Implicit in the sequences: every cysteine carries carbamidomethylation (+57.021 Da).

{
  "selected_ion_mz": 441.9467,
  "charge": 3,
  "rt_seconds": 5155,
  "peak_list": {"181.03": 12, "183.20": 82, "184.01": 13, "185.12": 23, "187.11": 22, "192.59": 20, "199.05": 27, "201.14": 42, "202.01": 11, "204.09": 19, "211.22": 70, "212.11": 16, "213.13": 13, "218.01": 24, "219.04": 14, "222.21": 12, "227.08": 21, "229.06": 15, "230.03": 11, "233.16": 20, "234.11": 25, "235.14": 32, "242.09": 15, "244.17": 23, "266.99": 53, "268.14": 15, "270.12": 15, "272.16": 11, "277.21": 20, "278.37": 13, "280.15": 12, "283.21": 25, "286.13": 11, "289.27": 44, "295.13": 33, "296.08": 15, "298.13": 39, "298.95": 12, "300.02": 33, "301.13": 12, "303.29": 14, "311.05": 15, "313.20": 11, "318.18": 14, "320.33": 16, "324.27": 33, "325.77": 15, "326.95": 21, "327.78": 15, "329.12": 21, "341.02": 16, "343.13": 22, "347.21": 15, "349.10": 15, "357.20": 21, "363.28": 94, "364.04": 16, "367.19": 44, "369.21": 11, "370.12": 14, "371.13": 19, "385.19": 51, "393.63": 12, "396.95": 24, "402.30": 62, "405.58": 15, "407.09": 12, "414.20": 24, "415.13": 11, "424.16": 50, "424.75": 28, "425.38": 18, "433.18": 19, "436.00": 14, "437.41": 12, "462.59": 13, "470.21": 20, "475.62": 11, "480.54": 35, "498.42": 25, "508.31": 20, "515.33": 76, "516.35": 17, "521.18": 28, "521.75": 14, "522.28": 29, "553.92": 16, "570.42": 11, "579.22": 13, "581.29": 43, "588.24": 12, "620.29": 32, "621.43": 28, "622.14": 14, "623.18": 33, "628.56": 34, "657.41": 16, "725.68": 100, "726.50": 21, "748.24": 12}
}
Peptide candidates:
- PLSSLTPLILAAK, likely
- PLSSLTPLIIAAK, long shot
These differ only by I and L, which have the same mass.
Peaks accounted for (first sequence): y7 (725.68), y7 2+ (363.28), a2 (183.20), y5 (515.33), b2 (211.22), y4 (402.30), b4 (385.19), y3 (289.27), b3 (298.13), y6 (628.56), b6 2+ (300.02), b5 or y5-NH3 (498.42), y7 13C (726.50), y5 13C (516.35), b11 2+ (553.92)

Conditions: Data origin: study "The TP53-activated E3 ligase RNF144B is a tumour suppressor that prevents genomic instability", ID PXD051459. Material from Mus musculus was analysed. Conditions of this sample: material: oncogene-expressing (E1A, HRas G12V) mouse embryonic fibroblasts; genotype: control shRNA (Renilla); medium: DMEM with 10% FBS. The proteins underwent trypsin digestion. Spectra were recorded on Orbitrap Eclipse using HCD fragmentation. Low-resolution MS/MS; allow 0.5 m/z on fragment masses.